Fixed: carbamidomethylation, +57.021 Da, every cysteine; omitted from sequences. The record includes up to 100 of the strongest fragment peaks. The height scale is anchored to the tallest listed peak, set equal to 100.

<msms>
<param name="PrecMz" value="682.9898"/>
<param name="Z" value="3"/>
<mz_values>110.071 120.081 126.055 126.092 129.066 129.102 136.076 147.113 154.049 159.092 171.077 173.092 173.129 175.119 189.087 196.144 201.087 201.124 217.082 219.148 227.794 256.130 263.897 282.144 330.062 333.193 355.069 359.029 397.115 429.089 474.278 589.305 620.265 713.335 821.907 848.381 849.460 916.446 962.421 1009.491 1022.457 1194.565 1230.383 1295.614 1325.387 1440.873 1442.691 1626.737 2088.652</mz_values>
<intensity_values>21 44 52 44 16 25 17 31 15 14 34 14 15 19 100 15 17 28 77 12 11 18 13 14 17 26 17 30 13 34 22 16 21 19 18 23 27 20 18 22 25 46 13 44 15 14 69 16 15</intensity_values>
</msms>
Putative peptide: SESTTVFTGQCFIDRNGK, probability 0.99
Modified residues: only the fixed ones
Molecular formula: C86H135N25O31S
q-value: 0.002
From protein: Avidin (AVD, P02701)
Protein positions: 97-114
Taxon: Gallus gallus
Observed mass: 2045.948 Da
Specificity: one end was not made by the enzyme
Fragment assignments:
| m/z | ion |
|---|---|
| 120.081 | F immonium |
| 129.102 | y1-H2O |
| 147.113 | y1 |
| 173.129 | int(TV-CO) |
| 189.087 | a2 |
| 201.124 | int(TV) |
| 217.082 | b2 |
| 474.278 | y4 |
| 589.305 | y5 |
| 713.335 | y12-NH3²⁺ |
| 821.907 | y14²⁺ |
| 849.460 | y7 |
| 1009.491 | y8 |
| 1194.565 | y10 |
| 1295.614 | y11 |
| 1442.691 | y12 |

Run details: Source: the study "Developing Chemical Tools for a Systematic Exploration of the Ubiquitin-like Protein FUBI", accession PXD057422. This one is from Homo sapiens. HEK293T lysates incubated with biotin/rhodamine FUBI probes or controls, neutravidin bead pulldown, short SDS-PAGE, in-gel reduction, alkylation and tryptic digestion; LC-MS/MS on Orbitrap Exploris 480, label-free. Experimental condition: strain: HEK293T; material: cell lysate pulldown; extract: neutravidin affinity pulldown. The peptides come from proteins digested with trypsin. Acquisition was done on Orbitrap Exploris 480. Fragment m/z values are singly charged equivalents where a charge could be assigned, and as recorded otherwise.